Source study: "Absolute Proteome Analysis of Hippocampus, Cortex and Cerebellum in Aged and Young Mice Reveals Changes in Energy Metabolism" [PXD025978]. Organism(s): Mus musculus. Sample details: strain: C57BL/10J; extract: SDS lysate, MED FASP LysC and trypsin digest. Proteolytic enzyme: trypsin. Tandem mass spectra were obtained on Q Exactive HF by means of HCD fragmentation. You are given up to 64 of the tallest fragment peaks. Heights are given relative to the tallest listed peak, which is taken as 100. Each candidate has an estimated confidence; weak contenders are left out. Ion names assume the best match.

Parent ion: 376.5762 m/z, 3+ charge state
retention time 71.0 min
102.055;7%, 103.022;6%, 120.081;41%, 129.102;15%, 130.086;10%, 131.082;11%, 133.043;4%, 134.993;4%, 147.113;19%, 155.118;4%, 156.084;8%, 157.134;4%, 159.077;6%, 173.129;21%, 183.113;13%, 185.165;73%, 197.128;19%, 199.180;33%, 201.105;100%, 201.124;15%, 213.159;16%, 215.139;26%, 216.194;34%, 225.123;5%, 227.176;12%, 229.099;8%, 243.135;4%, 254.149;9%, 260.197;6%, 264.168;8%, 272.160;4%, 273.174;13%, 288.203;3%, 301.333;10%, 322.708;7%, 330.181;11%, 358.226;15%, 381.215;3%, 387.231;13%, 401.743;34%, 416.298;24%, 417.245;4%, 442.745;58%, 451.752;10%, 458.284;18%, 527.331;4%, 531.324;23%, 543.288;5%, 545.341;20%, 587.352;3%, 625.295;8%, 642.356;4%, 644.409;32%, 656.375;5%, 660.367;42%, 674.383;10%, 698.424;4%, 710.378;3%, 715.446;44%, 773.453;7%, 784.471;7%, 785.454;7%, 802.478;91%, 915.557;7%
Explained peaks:
y1: 147.113
y2: 260.197
y3: 416.298
y4: 531.324
y5: 644.409
y5^2: 322.708
y6: 715.446
y6^2: 358.226
y7: 802.478
y7^2: 401.743
y8: 915.557
y8^2: 458.284
b2: 213.159
y1-18: 129.102
y1-17: 130.086
y6-17: 698.424
y7-18: 784.471
y7-17: 785.454
a2: 185.165
int(LSA-18): 254.149
int(LSA): 272.160
Shortlist:
- VLLSALDRLK: 99%
Modifications: none; Chemical formula: C51H94N14O14; Calculated mass: 1126.7074 Da; Bonds covered: 8 of 9; Neutral mass: 1126.707 Da; Order taken from the database: V1-L2